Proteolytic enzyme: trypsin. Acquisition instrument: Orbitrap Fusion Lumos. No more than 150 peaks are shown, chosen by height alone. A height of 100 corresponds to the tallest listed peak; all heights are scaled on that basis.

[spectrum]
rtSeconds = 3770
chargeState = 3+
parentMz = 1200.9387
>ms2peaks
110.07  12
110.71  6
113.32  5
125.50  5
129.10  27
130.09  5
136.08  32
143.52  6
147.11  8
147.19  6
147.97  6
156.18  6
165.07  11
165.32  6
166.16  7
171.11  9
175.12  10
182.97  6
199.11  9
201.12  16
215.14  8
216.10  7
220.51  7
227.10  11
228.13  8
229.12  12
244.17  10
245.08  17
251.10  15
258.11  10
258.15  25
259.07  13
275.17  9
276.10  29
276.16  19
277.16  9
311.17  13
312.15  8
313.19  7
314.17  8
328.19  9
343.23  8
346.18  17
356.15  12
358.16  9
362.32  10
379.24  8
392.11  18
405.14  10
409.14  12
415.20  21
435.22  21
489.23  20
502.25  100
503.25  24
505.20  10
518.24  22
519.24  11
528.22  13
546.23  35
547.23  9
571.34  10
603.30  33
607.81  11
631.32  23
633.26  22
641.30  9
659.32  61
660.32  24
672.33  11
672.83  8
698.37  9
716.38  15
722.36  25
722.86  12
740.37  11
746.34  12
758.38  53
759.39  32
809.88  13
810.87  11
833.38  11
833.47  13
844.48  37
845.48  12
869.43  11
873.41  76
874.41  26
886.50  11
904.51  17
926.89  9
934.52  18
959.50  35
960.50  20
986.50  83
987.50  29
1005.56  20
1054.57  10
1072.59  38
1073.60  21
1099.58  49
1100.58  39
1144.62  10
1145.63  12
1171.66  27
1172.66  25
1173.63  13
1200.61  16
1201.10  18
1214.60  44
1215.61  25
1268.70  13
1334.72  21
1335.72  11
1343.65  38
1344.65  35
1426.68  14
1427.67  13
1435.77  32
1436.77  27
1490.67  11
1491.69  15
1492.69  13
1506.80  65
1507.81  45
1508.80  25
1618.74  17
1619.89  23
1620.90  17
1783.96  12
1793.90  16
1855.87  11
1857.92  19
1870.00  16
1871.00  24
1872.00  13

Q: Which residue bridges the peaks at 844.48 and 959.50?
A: The gap equals 115.02 and corresponds to aspartate (D), which has a residue mass of 115.03.

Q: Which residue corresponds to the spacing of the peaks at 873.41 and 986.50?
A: It works out to 113.09, which fits leucine or isoleucine (L/I) (residue mass 113.08).

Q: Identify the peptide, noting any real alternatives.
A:
1. ASYSHLVDILDEM(ox)QISYIATYVIDKLTPEEK [99%]

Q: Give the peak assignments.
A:
110.07	immonium H
129.10	y1-18
130.09	y1-17
136.08	immonium Y
147.11	y1
171.11	int TP-28
199.11	int TP
201.12	int IS
215.14	int LT
227.10	int PE
229.12	int DI
245.08	int DE
251.10	int SY
258.15	y2-18
276.10	int M(ox)Q
276.16	y2
277.16	int YI
328.19	int LVD
343.23	int KLT
356.15	int PEE
358.16	int LDE
392.11	int DEM(ox)
405.14	int EM(ox)Q
435.22	int SYIA
502.25	y4
503.25	y4 iso1
505.20	int LDEM(ox)
518.24	a5
519.24	a5 iso1
528.22	b5-18
546.23	b5
547.23	b5 iso1
603.30	y5
607.81	b11(2+)
631.32	a6
641.30	b6-18
659.32	b6
660.32	b6 iso1
672.33	b12(2+)
672.83	b12(2+) iso1
698.37	y6-18
716.38	y6
740.37	b7-18
758.38	b7
759.39	b7 iso1
809.88	b14(2+)
844.48	y7
845.48	y7 iso1
873.41	b8
874.41	b8 iso1
959.50	y8
960.50	y8 iso1
986.50	b9
987.50	b9 iso1
1054.57	y9-18
1072.59	y9
1073.60	y9 iso1
1099.58	b10
1100.58	b10 iso1
1171.66	y10
1172.66	y10 iso1
1214.60	b11
1215.61	b11 iso1
1334.72	y11
1335.72	y11 iso1
1343.65	b12
1344.65	b12 iso1
1426.68	b13-64
1435.77	y12
1436.77	y12 iso1
1490.67	b13
1506.80	y13
1507.81	y13 iso1
1508.80	y13 iso2
1618.74	b14
1619.89	y14
1620.90	y14 iso1
1870.00	y16
1871.00	y16 iso1
1872.00	y16 iso2

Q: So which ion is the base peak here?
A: Peak at m/z 502.25, assigned y4: the last 4 residues (PEEK), charge 1+.

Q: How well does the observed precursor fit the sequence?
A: The m/z calculates to 1200.9392, so the error is -0.4 ppm.

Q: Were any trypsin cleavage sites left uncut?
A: 1 missed, following K25.

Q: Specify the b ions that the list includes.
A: b5, b6, b7, b8, b9, b10, b11, b12, b13 and b14.